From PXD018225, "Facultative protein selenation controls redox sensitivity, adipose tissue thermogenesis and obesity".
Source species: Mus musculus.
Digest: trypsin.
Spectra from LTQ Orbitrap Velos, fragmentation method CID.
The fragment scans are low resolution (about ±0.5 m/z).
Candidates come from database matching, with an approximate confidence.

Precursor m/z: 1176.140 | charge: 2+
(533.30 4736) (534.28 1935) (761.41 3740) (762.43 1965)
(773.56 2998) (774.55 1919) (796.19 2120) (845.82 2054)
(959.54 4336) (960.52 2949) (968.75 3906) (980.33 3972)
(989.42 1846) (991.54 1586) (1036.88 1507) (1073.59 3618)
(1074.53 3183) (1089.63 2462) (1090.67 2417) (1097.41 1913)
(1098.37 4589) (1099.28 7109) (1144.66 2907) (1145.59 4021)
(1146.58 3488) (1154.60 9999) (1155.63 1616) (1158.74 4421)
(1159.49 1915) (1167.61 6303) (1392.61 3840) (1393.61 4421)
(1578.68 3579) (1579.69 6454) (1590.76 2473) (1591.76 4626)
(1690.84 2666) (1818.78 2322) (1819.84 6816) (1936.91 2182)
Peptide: [+229.1629]-WK[+229.1629]GENVSTTEVEGTLSR [almost certain]
Intensity explained: 42%; Cleavages seen: 7 of 16; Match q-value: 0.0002; Source protein: Long-chain fatty acid transport protein 4 (Slc27a4, Q91VE0); Location: 511-527; Species: Mus musculus; Measured neutral mass: 2350.265 Da; Stretches of unproven order: G3-E4, V6-T8, T9-E10, V11-E12, G13-R17
Matched peaks: y5+ at 533.30 | y5+ isotope at 534.28 | y7+ at 761.41 | y7+ isotope at 762.43 | b2+ at 773.56 | b2+ isotope at 774.55 | b10++ at 796.19 | b4+ at 959.54 | b4+ isotope at 960.52 | y16++ at 968.75 | y9+ at 991.54 | b5+ at 1073.59 | a6+ at 1144.66 | b6-H2O+ at 1154.60 | y13+ at 1392.61 | y15+ at 1578.68 | b10+ at 1590.76